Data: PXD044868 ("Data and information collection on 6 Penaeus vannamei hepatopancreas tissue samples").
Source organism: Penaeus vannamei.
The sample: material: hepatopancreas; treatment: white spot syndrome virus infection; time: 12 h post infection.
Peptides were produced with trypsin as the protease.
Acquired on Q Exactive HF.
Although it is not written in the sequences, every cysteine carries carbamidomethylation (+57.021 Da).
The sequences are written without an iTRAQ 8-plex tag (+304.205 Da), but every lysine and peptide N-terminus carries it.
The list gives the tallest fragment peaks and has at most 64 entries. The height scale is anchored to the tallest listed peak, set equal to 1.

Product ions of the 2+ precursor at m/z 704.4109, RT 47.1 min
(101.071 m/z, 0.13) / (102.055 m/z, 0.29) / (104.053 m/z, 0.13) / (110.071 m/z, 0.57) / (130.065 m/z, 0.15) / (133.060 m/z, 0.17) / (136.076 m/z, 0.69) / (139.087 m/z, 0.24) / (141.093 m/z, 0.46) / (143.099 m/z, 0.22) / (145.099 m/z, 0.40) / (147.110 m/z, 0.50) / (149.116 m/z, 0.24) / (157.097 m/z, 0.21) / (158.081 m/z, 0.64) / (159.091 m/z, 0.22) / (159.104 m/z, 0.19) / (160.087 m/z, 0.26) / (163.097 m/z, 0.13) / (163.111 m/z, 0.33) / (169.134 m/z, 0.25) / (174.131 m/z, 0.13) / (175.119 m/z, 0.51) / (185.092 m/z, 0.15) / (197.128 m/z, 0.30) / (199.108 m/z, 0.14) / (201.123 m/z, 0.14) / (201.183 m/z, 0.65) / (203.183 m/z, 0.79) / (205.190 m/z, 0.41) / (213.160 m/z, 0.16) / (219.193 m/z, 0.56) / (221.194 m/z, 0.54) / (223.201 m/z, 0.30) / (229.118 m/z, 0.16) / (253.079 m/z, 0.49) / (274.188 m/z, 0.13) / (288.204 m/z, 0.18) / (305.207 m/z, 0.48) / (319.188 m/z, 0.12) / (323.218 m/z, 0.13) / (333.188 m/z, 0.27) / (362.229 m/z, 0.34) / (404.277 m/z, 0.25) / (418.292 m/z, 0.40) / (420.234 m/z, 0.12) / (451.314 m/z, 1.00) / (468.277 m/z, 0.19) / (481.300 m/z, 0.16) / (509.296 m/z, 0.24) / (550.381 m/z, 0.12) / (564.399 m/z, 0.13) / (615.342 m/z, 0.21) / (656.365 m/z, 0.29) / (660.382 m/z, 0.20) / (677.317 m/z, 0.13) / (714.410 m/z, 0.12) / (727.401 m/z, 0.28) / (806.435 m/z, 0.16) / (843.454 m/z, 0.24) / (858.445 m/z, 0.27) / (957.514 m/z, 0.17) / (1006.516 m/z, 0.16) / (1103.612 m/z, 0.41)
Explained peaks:
* 451.31 = y1
* 550.38 = y2
* 362.23 = b1
* 509.30 = b2
* 656.37 = b3
* 727.40 = b4
* 858.45 = b5
* 957.51 = b6
* 481.30 = a2
* 104.05 = immonium M
* 305.21 = cleaved tag
Best candidate: GFFAMVK (prob. 90%)
Modified residues: only the fixed ones | Precursor mass error: -9.4 ppm | Matched intensity: 19% | Bonds covered: 6 of 6 | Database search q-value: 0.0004 | Measured neutral mass: 1406.807 Da | Stretches of unproven order: none